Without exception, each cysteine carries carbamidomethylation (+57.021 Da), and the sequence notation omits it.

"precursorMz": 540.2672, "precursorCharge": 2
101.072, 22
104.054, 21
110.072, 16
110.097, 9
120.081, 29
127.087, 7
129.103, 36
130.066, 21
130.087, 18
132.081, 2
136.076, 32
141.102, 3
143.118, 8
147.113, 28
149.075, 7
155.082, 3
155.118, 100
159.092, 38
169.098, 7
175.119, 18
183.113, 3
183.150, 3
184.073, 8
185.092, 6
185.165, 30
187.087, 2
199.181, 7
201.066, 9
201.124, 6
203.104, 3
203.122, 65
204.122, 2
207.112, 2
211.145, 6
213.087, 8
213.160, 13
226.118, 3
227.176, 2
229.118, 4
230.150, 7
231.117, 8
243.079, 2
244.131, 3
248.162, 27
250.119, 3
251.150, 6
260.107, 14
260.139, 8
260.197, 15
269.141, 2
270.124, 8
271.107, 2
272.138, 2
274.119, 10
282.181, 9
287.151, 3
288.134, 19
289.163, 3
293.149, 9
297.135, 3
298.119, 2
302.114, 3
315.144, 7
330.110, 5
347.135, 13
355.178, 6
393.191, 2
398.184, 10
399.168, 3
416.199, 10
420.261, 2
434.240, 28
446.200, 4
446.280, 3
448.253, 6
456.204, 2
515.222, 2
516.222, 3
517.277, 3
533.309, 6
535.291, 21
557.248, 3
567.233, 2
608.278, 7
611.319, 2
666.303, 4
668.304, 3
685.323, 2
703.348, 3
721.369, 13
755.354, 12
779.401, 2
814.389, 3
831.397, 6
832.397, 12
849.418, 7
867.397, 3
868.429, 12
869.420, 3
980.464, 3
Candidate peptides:
#1 VMQWTWTK - strong, 90%
Modified residues: none
Monoisotopic mass: 1078.5270 Da
Explained intensity: 36%
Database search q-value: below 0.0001
Neutral mass: 1078.520 Da
Ion assignments: 147.113 -> y1 | 248.162 -> y2 | 434.240 -> y3 | 535.291 -> y4 | 721.369 -> y5 | 849.418 -> y6 | 980.464 -> y7 | 231.117 -> b2 | 832.397 -> b6 | 129.103 -> y1-H2O | 130.087 -> y1-NH3 | 230.150 -> y2-H2O | 517.277 -> y4-H2O | 703.348 -> y5-H2O | 203.122 -> a2 | 101.072 -> imm(Q) | 104.054 -> imm(M) | 159.092 -> imm(W)

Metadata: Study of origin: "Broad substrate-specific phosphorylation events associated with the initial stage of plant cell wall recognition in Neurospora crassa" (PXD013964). The sample derives from Neurospora crassa. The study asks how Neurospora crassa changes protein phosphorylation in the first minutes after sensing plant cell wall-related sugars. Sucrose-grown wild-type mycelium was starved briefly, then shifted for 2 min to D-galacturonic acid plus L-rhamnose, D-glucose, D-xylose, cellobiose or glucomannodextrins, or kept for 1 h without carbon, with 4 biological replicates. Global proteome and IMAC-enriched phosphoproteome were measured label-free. Sample details: strain: FGSC 2489; genotype: wild type; medium: Vogel's salts, pre-grown on 2% sucrose; treatment: D-xylose; dose: 2 mM; time: 2 minute. Protease for the digest: trypsin. Acquisition instrument: Q Exactive.